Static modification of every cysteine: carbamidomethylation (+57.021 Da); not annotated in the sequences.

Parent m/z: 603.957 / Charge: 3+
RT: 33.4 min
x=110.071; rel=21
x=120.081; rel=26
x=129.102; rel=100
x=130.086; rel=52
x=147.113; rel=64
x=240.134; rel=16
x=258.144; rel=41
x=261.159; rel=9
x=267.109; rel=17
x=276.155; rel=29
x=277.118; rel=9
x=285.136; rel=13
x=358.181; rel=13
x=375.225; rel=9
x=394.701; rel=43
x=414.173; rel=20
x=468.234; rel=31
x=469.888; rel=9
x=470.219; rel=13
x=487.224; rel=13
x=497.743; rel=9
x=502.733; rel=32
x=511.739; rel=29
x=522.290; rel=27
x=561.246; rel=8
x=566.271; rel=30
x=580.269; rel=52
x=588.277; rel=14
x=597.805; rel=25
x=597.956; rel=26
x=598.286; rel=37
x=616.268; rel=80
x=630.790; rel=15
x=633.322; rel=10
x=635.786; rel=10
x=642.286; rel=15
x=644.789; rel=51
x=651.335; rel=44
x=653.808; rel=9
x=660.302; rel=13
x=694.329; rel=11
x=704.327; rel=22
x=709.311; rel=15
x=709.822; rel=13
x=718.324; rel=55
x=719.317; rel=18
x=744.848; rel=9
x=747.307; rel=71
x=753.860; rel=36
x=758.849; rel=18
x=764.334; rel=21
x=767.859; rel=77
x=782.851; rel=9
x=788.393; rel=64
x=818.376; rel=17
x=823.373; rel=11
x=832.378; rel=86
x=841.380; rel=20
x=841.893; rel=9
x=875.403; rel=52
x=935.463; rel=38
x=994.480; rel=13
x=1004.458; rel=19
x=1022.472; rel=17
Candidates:
1. SNREEMKFHEFVEK, secure
Modifications: none
Elemental formula: C79H120N22O25S
Share of listed intensity explained: 82%
Cleavages seen: 11 of 13
Protein match: Hypoxia-inducible factor 1-alpha inhibitor (HIF1AN, Q9NWT6)
Residues: 118-131
Species: Homo sapiens
Residues the ladder does not order: S1-R3
Ions assigned: 147.113 = y1 | 276.155 = y2 | 375.225 = y3 | 522.290 = y4 | 651.335 = y5 | 788.393 = y6 | 394.701 = y6++ | 935.463 = y7 | 468.234 = y7++ | 597.805 = y9++ | 358.181 = b3 | 487.224 = b4 | 616.268 = b5 | 747.307 = b6 | 875.403 = b7 | 1022.472 = b8 | 511.739 = b8++ | 580.269 = b9++ | 644.789 = b10++ | 718.324 = b11++ | 767.859 = b12++ | 832.378 = b13++ | 129.102 = y1-H2O | 130.086 = y1-NH3 | 258.144 = y2-H2O | 633.322 = y5-H2O | 653.808 = y10-NH3++ | 1004.458 = b8-H2O | 502.733 = b8-H2O++ | 635.786 = b10-H2O++ | 758.849 = b12-H2O++ | 823.373 = b13-H2O++ | 588.277 = a5 | 719.317 = a6 | 994.480 = a8 | 597.956 = prec-H2O+++ | 598.286 = prec-NH3+++ | 267.109 = int. HE | 277.118 = int. EF | 285.136 = int. FH | 561.246 = int. FHEF | 110.071 = Imm-H | 120.081 = Imm-F

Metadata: The sample was taken from Homo sapiens. Proteins were digested with trypsin. The experiment used HCD for fragmentation.